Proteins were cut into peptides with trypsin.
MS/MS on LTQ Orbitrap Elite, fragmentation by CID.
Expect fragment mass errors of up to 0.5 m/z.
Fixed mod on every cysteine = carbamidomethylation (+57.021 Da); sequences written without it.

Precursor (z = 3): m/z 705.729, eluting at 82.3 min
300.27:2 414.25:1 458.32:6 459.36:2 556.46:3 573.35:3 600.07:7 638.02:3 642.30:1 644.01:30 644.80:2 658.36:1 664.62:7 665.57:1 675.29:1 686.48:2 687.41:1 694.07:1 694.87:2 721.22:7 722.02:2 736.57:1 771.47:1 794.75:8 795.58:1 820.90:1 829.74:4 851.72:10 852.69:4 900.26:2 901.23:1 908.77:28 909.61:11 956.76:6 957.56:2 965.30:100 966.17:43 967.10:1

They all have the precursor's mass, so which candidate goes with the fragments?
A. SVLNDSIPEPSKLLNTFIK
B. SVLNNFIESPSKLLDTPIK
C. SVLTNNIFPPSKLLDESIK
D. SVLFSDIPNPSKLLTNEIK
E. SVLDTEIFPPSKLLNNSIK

Candidate B. Matches (b and y ions) = 6 for A, 17 for B, 5 for C, 3 for D and 3 for E.

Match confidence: 0.99
Interpreted peaks: {"458.32": "y4+", "459.36": "y4+ iso1", "573.35": "y5+", "600.07": "y11++", "644.01": "y17+++", "664.62": "y12++", "686.48": "y6+", "687.41": "y6+ iso1", "721.22": "y13++", "794.75": "y14++", "829.74": "b15++", "851.72": "y15++", "908.77": "y16++", "965.30": "y17++"}